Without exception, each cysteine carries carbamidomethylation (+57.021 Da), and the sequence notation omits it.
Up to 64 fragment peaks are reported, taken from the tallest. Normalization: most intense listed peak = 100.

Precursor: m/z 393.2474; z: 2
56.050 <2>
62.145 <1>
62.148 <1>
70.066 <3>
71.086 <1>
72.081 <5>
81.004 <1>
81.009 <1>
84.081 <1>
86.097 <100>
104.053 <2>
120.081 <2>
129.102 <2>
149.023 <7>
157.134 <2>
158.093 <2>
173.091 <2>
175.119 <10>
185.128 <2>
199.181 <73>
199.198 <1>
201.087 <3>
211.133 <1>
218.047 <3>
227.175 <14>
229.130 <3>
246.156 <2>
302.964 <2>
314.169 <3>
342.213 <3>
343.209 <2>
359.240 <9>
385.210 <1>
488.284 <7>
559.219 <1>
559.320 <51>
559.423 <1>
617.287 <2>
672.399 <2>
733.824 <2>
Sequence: LIAELAR
Estimated confidence: 98%
Mods: none
Chemical formula: C35H64N10O10
Mass error: -0.6 ppm
Explained intensity: 86%
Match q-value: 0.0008
Observed mass: 784.480 Da
Peak labels: 175.119 (y1), 246.156 (y2), 359.240 (y3), 488.284 (y4), 559.320 (y5), 672.399 (y6), 227.175 (b2), 158.093 (y1-17), 229.130 (y2-17), 342.213 (y3-17), 199.181 (a2), 157.134 (int. IA-28), 173.091 (int. AE-28), 185.128 (int. IA), 201.087 (int. AE), 314.169 (int. IAE), 385.210 (int. AELA), 86.097 (imm L/I)

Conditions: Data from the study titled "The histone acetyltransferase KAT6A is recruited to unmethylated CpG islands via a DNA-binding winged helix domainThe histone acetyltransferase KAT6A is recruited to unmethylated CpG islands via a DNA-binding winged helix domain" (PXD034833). Sampled organism(s): Homo sapiens. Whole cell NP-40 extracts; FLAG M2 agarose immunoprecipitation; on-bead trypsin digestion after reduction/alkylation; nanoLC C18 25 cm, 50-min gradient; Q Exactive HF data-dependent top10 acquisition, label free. Experimental condition: strain: HEK293; material: cells; extract: FLAG immunoprecipitation. Digested with trypsin. Setup: Q Exactive HF, HCD.